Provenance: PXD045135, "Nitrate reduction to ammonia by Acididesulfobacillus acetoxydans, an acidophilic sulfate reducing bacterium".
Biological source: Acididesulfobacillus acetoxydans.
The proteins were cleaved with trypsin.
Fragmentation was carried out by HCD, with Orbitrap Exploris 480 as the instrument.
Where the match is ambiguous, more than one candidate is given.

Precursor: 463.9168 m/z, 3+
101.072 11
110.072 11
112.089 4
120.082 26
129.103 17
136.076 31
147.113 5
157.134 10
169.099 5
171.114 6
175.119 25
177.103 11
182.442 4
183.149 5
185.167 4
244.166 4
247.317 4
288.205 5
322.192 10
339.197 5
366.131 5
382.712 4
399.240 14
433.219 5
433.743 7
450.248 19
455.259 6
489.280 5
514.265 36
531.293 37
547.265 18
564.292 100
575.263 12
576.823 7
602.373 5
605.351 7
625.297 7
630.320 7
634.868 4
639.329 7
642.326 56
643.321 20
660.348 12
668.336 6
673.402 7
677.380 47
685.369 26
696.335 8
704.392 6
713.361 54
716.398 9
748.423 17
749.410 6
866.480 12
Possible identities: {"RLEDQALNQFR": "99%"}
Modifications: none; Molecular formula: C59H96N20O19; Monoisotopic mass: 1388.7161 Da; Share of listed intensity explained: 62%; Bond coverage: 8 of 10; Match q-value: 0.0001; Source protein: Hydantoin utilization protein A (DEACI_1481, A0A8S0W2N5)
Assigned peaks:
mz,ion
175.119,y1
322.192,y2
450.248,y3
564.292,y4
677.380,y5
339.197,y5^2
748.423,y6
399.240,b3
514.265,b4
642.326,b5
713.361,b6
433.219,y3-NH3
547.265,y4-NH3
660.348,y5-NH3
625.297,b5-NH3
696.335,b6-NH3
685.369,a6
101.072,Q immonium
112.089,R-NH3 immonium
120.082,F immonium